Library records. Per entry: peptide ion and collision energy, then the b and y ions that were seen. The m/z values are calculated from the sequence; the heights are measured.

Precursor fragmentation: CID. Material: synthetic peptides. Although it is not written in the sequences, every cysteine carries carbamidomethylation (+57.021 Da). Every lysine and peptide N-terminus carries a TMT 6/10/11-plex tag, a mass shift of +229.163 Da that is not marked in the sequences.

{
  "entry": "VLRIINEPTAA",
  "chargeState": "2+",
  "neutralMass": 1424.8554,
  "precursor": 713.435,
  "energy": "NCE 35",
  "data": {"1265.778": [20, "b9"],"1097.631": [110, "y10"],"1067.677": [240, "b7"],"984.547": [30, "y9"],"938.635": [100, "b6"],"828.446": [10, "y8"],"824.592": [100, "b5"],"668.911": [999, "b10 2+"],"633.393": [819, "b9 2+"],"602.278": [60, "y6"],"598.424": [100, "b3"],"582.869": [260, "b8 2+"],"549.319": [20, "y10 2+"],"534.342": [619, "b7 2+"],"492.777": [10, "y9 2+"],"488.235": [10, "y5"],"469.821": [120, "b6 2+"],"442.323": [40, "b2"],"412.800": [10, "b5 2+"],"359.193": [110, "y4"],"329.239": [60, "b1"]}
}

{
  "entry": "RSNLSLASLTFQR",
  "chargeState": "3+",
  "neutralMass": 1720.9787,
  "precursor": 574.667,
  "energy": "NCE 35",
  "data": {"1022.563": [77, "y9"],"935.531": [154, "y8"],"900.546": [77, "b6"],"822.447": [538, "y7"],"787.462": [154, "b5"],"774.441": [230, "b12 2+"],"751.410": [768, "y6"],"710.411": [154, "b11 2+"],"664.378": [384, "y5"],"636.877": [307, "b10 2+"],"586.353": [230, "b9 2+"],"551.294": [768, "y4"],"529.811": [538, "b8 2+"],"486.295": [999, "b7 2+"],"473.303": [77, "b2"],"450.777": [692, "b6 2+"],"450.246": [307, "y3"],"394.235": [461, "b5 2+"],"376.208": [307, "y6 2+"],"350.719": [77, "b4 2+"],"294.177": [77, "b3 2+"]}
}

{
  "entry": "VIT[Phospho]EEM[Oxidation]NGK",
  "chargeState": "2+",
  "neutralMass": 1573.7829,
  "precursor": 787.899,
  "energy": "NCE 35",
  "data": {"1246.559": [100, "y8"],"1199.522": [40, "b8"],"1142.500": [100, "b7"],"1133.475": [130, "y7"],"1028.457": [100, "b6"],"952.461": [999, "y6"],"881.422": [330, "b5"],"823.418": [430, "y5"],"752.379": [240, "b4"],"694.376": [330, "y4"],"623.783": [10, "y8 2+"],"623.337": [30, "b3"],"547.340": [110, "y3"],"442.323": [430, "b2"],"433.297": [699, "y2"],"376.276": [100, "y1"],"329.239": [350, "b1"]}
}

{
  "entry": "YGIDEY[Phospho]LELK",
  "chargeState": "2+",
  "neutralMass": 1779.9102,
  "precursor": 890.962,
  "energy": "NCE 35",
  "data": {"1405.649": [230, "b9"],"1388.691": [240, "y9"],"1331.670": [50, "y8"],"1292.565": [340, "b8"],"1218.586": [310, "y7"],"1163.522": [100, "b7"],"1103.559": [230, "y6"],"1050.438": [100, "b6"],"974.516": [160, "y5"],"807.409": [220, "b5"],"731.486": [130, "y4"],"678.366": [999, "b4"],"666.339": [20, "y8 2+"],"618.402": [120, "y3"],"563.339": [230, "b3"],"489.360": [410, "y2"],"487.762": [20, "y5 2+"],"450.255": [160, "b2"],"393.234": [140, "b1"],"376.276": [430, "y1"]}
}

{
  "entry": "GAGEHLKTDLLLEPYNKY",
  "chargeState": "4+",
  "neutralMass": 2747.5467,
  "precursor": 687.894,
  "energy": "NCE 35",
  "data": {"1042.541": [30, "y6"],"918.535": [450, "b13 2+"],"913.498": [210, "y5"],"854.014": [110, "b12 2+"],"816.445": [20, "y4"],"797.472": [60, "b11 2+"],"740.930": [20, "b10 2+"],"737.412": [40, "b16 3+"],"699.398": [10, "b15 3+"],"653.382": [50, "y3"],"645.043": [80, "b14 3+"],"612.693": [999, "b13 3+"],"569.678": [210, "b12 3+"],"539.339": [20, "y2"],"531.984": [180, "b11 3+"],"521.774": [20, "y6 2+"],"494.289": [60, "b10 3+"],"457.253": [150, "y5 2+"],"456.594": [20, "b9 3+"]}
}

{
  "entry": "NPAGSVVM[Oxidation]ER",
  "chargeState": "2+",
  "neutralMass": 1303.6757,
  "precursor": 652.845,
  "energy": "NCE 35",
  "data": {"1130.571": [210, "b9"],"1001.529": [90, "b8"],"961.477": [999, "y9"],"864.424": [40, "y8"],"854.493": [280, "b7"],"793.387": [110, "y7"],"755.425": [190, "b6"],"736.366": [40, "y6"],"656.357": [20, "b5"],"569.324": [70, "b4"],"550.265": [30, "y4"],"512.303": [100, "b3"],"481.242": [10, "y9 2+"],"451.197": [10, "y3"],"441.266": [50, "b2"],"344.213": [829, "b1"],"304.162": [30, "y2"]}
}

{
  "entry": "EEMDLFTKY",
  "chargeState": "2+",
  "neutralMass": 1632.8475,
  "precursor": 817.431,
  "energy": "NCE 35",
  "data": {"1275.649": [150, "y8"],"1146.607": [210, "y7"],"1095.523": [80, "b7"],"1015.566": [170, "y6"],"994.475": [190, "b6"],"900.539": [819, "y5"],"847.407": [210, "b5"],"787.455": [230, "y4"],"734.323": [999, "b4"],"726.894": [709, "b8 2+"],"640.387": [230, "y3"],"619.296": [110, "b3"],"539.339": [140, "y2"],"488.255": [220, "b2"],"359.213": [140, "b1"]}
}

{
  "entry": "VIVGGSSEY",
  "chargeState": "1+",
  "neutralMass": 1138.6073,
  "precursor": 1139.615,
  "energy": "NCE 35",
  "data": {"958.541": [999, "b8"],"829.498": [260, "b7"],"811.383": [190, "y8"],"742.466": [320, "b6"],"698.299": [40, "y7"],"655.434": [200, "b5"],"599.231": [30, "y6"],"598.413": [220, "b4"],"542.209": [10, "y5"],"541.391": [529, "b3"],"442.323": [460, "b2"],"329.239": [110, "b1"]}
}

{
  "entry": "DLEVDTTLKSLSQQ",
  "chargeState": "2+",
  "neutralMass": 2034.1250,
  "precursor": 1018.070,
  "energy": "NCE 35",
  "data": {"1761.005": [20, "b12"],"1690.943": [80, "y13"],"1673.973": [40, "b11"],"1577.858": [70, "y12"],"1560.889": [40, "b10"],"1473.856": [110, "b9"],"1448.816": [190, "y11"],"1349.747": [250, "y10"],"1234.720": [659, "y9"],"1133.673": [150, "y8"],"1116.599": [90, "b8"],"1032.625": [100, "y7"],"1003.515": [60, "b7"],"945.035": [539, "b13 2+"],"919.541": [270, "y6"],"902.467": [110, "b6"],"881.006": [340, "b12 2+"],"845.975": [20, "y13 2+"],"837.490": [509, "b11 2+"],"801.419": [999, "b5"],"780.948": [320, "b10 2+"],"737.432": [370, "b9 2+"],"686.392": [200, "b4"],"587.324": [480, "b3"],"562.283": [20, "y5"],"458.281": [120, "b2"],"345.197": [210, "b1"]}
}

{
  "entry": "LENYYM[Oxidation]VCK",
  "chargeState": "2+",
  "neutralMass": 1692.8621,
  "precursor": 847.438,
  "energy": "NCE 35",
  "data": {"1351.622": [350, "y8"],"1318.601": [160, "b8"],"1222.580": [420, "y7"],"1158.570": [999, "b7"],"1108.537": [230, "y6"],"1059.502": [260, "b6"],"945.474": [420, "y5"],"912.466": [769, "b5"],"782.410": [270, "y4"],"749.403": [869, "b4"],"676.315": [10, "y8 2+"],"635.375": [480, "y3"],"586.340": [699, "b3"],"536.306": [829, "y2"],"473.240": [150, "y5 2+"],"472.297": [819, "b2"],"376.276": [420, "y1"],"343.254": [390, "b1"]}
}